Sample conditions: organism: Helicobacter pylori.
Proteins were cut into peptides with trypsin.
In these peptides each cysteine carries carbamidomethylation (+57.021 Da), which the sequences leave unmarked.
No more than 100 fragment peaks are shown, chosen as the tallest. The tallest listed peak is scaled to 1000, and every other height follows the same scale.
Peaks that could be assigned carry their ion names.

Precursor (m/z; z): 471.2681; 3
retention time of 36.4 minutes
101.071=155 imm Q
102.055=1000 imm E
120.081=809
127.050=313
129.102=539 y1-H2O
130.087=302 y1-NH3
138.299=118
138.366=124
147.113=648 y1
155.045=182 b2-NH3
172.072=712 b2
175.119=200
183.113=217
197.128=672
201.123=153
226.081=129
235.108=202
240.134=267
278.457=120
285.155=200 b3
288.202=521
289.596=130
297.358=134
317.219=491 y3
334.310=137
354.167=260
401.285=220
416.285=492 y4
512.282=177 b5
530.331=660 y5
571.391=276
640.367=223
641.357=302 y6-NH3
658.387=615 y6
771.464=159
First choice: GNILNELQNVGLK
Certainty: 0.99
PTMs: none; Calculated monoisotopic mass: 1410.7831 Da; Precursor error: -0.4 ppm; Cleavages seen: 8 of 12; Protein's organism: Helicobacter pylori; Residues the ladder does not order: G1-N2, L4-N5, E6-L7, G11-L12